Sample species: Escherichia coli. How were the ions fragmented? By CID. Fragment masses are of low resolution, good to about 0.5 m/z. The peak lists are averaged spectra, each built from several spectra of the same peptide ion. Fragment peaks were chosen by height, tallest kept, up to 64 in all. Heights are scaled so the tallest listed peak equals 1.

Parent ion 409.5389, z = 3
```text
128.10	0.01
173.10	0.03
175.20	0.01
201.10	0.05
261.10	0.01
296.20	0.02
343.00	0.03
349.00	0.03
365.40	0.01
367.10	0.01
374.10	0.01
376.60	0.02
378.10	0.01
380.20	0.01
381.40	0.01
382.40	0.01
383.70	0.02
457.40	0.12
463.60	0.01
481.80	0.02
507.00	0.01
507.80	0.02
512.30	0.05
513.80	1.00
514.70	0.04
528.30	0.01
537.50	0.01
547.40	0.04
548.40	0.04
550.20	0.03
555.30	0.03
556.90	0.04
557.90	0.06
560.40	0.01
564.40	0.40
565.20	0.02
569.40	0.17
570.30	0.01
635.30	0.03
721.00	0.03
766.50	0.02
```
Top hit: VTIM[Oxidation]MPHPER
Chance of being right: 0.95
PTMs: oxidation on M4
Molecular formula: C52H87N15O15S2
Calculated monoisotopic mass: 1225.5947 Da
Cleavages seen: 5 of 9
Taxon: Escherichia coli
Order not fixed by the main ion series: P6-R10
Assignments: a2+ = 173.10 | b2+ = 201.10 | y8+++ = 343.00 | y6++ = 383.70 | y7++ = 457.40 | y8++ = 513.80 | y9-H2O++ = 555.30 | y9++ = 564.40 | y5+ = 635.30